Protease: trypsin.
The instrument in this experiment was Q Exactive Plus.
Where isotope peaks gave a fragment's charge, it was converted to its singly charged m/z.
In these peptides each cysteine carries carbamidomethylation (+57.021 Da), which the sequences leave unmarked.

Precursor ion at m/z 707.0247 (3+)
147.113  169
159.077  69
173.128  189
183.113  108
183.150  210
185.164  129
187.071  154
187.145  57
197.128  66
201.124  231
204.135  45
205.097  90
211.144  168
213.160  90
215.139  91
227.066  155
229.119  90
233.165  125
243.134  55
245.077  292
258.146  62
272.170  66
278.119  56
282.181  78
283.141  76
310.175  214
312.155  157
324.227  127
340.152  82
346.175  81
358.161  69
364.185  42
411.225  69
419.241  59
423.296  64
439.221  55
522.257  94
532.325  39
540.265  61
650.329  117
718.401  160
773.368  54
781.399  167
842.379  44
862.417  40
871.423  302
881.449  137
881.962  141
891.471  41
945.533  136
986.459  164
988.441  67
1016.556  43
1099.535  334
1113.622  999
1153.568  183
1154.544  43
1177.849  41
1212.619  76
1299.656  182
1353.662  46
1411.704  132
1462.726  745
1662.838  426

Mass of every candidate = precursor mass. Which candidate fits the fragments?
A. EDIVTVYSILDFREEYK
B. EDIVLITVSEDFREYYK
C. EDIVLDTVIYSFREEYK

A
Compare the matched b and y ions: 15 for A, 6 for B and 8 for C.

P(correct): 99%
Identified fragments: 147.113 = y1; 173.128 = int VT-CO; 183.113 = int VT-H2O; 185.164 = int IV-CO; 201.124 = int VT; 213.160 = int IV; 227.066 = b2-H2O; 229.119 = int DI; 245.077 = b2; 310.175 = y2; 340.152 = b3-H2O; 346.175 = int TVY-H2O; 358.161 = b3; 364.185 = int TVY; 439.221 = y3; 540.265 = b5-H2O; 650.329 = y10^2+; 781.399 = y12^2+; 871.423 = y6; 881.449 = y14^2+; 986.459 = y7; 1099.535 = y8; 1212.619 = y9; 1299.656 = y10; 1462.726 = y11; 1662.838 = y13